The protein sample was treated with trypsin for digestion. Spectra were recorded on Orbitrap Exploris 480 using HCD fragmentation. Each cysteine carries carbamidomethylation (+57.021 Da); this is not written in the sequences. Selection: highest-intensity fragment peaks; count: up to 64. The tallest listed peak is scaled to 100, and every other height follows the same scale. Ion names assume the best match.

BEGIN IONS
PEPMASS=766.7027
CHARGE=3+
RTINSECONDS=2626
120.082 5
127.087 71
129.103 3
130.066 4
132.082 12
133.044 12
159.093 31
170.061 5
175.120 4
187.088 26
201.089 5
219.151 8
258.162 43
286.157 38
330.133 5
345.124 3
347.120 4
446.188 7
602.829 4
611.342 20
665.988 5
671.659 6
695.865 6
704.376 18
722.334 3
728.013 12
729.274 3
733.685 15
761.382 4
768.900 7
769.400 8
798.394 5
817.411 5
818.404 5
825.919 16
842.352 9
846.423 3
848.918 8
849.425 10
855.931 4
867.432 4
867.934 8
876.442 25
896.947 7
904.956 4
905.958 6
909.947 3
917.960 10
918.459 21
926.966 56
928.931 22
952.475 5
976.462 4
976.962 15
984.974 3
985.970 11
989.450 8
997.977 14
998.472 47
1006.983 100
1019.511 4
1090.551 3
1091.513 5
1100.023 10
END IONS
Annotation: y1 175.120 | y9^2 611.342 | y11^2 704.376 | y12^2 768.900 | y13^2 825.919 | y14^2 876.442 | y15^2 926.966 | y16^2 1006.983 | y16^3 671.659 | y17^2 1100.023 | y17^3 733.685 | b2 286.157 | b3 446.188 | y9-NH3^2 602.829 | y11-NH3^2 695.865 | y13-NH3^2 817.411 | y14-H2O^2 867.432 | y14-NH3^2 867.934 | y15-H2O^2 917.960 | y15-NH3^2 918.459 | y16-H2O^2 997.977 | y16-NH3^2 998.472 | y17-NH3^2 1091.513 | a2 258.162 | WC internal 347.120 | immonium C(cam) 133.044 | immonium W 159.093 | y12^2 iso1 769.400
Proposed peptide: VWCTTNEGEPMRIVYRMR [99%]
Modified residues: only the fixed ones
Formula: C98H156N30O28S3
Calculated mass: 2297.0867 Da
Precursor error: -0.2 ppm
Share of listed intensity explained: 63%
Backbone bonds with an ion: 9 of 17
Order taken from the database: G8-E9, P10-M17